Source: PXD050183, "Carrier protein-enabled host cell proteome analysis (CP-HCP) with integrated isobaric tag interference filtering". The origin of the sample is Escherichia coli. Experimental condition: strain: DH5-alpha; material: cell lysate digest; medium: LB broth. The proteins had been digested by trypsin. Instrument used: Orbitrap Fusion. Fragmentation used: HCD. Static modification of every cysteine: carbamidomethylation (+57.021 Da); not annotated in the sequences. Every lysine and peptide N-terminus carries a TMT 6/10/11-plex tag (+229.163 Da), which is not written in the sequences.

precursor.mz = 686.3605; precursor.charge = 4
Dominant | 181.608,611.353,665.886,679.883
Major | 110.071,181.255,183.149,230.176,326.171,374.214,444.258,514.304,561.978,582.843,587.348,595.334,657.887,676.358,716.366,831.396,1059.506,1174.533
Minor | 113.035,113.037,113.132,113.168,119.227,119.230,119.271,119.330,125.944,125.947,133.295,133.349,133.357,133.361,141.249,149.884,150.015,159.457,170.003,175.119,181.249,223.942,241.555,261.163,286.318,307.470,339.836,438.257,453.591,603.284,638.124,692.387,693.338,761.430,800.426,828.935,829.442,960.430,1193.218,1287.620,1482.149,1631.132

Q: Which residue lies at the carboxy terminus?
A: R (arginine).

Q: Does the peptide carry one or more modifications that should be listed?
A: No, none to report.

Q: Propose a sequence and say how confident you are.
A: SFLDKDGHPIDVEDINDQAR, 0.99

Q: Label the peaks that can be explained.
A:
mz,ion
679.883,b8(2+)
611.353,b7(2+)
582.843,b6(2+)
561.978,b11(3+)
326.171,internal-PID
1174.533,y10
716.366,y6
831.396,y7
374.214,y3
1059.506,y9
110.071,immonium H
676.358,b14(3+)
692.387,b4
960.430,y8
175.119,y1
603.284,y5
453.591,b8(3+)
1287.620,y11

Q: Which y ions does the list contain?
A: y1, y3, y5, y6, y7, y8, y9, y10 and y11.

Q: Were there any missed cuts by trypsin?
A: 1 missed, following K5.

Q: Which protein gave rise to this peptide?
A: Uncharacterized protein YbjD (ybjD, P75828), residues 129 to 148.